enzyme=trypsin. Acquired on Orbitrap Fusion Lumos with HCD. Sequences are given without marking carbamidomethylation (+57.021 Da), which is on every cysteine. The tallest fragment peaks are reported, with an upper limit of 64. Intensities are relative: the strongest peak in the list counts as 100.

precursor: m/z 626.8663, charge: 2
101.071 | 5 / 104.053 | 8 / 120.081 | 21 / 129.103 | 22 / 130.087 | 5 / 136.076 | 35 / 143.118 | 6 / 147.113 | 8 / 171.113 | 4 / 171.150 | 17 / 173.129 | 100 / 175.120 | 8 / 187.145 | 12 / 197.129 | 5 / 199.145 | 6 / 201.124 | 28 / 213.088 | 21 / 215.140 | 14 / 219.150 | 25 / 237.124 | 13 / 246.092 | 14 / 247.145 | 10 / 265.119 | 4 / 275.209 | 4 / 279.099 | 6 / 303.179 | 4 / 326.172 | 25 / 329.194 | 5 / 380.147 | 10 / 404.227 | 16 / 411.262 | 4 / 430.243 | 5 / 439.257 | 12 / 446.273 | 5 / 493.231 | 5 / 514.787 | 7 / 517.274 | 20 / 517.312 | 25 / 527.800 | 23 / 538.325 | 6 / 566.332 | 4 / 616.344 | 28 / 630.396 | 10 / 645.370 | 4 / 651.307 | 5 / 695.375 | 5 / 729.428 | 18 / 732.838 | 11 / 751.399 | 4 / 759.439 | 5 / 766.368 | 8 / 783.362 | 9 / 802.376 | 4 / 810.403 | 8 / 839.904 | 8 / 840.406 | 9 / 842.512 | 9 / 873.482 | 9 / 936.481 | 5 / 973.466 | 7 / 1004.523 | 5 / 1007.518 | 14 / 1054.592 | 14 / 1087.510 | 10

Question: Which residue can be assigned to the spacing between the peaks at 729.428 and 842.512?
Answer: The peaks are 113.084 apart, matching leucine or isoleucine (L/I) with residue mass 113.084.

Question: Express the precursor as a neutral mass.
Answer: 1251.718 Da [(m/z − 1.00728) × 2].

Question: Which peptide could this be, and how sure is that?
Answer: {"VVPDIIVSTPGR": 0.99}

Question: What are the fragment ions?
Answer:
m/z 175.120: y1
m/z 329.194: y3
m/z 430.243: y4
m/z 517.274: y5
m/z 616.344: y6
m/z 729.428: y7
m/z 842.512: y8
m/z 1054.592: y10
m/z 527.800: y10++
m/z 199.145: b2
m/z 171.150: a2